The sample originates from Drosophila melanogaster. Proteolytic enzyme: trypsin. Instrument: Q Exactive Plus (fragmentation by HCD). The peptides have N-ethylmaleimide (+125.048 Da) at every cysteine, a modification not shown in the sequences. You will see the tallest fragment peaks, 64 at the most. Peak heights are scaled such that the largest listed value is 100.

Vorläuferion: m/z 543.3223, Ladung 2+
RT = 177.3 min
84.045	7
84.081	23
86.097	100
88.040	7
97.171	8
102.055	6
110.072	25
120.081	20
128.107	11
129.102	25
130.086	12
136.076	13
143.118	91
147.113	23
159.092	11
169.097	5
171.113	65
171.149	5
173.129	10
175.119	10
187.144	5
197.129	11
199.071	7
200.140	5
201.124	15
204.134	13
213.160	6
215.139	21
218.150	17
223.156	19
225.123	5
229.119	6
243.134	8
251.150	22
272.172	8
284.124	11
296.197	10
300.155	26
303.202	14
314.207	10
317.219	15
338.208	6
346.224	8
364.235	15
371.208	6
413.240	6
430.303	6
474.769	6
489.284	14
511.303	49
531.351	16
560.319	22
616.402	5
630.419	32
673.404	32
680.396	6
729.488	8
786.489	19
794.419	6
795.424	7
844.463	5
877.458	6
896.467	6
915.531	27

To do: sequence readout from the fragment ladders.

The neutral mass of the precursor (m/z 543.3223, 2+) is 1084.630 Da.

Start at 19.018 (water plus a proton) and follow the y series from the C-terminus:
y1 147.113: +128.095 = K
y2 204.134: +57.021 = G
y3 303.202: +99.068 = V
y4 489.284: +186.082 = W
y5 560.319: +71.035 = A
y6 673.404: +113.085 = L/I
y7 786.489: +113.085 = L/I
y8 915.531: +129.042 = E
From the last y ion to the whole peptide (MH+): 170.11 = possibly A + V, or G + L/I

b ladder (N-terminus first), start = proton (1.007):
b2 171.113: +170.106 = possibly A + V, or G + L/I
b3 300.155: +129.042 = E
b4 413.240: +113.085 = L/I

That gives [gap 170.106]ELLAWVGK; these steps do not settle the rest. Any L could be I.

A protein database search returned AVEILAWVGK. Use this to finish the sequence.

AV accounts for the 170.106 gap (calc. 170.106).
The whole peptide comes to 1084.628 Da, against 1084.630 measured.

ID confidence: confident, 99%
Peak assignments: immonium E-H2O at 84.045; immonium K-NH3 at 84.081; immonium L/I at 86.097; immonium E at 102.055; y1-H2O at 129.102; y1-NH3 at 130.086; a2 at 143.118; y1 at 147.113; immonium W at 159.092; b2 at 171.113; int VE-CO at 201.124; y2 at 204.134; int EI-CO at 215.139; int EI-H2O at 225.123; int VE at 229.119; int EI at 243.134; b3 at 300.155; y3 at 303.202; int LAW at 371.208; b4 at 413.240; y4 at 489.284; y5 at 560.319; y6 at 673.404; y7 at 786.489; y8 at 915.531
Probable second peptide in the scan: HIIFPADTVVTIVAK, charge 3, m/z 541.99; its peaks: y2 at 218.150; b2 at 251.150; y3 at 317.219; b3 at 364.235; y4 at 430.303; b4 at 511.303; y5 at 531.351; y6 at 630.419; y7 at 729.488; b7 at 794.419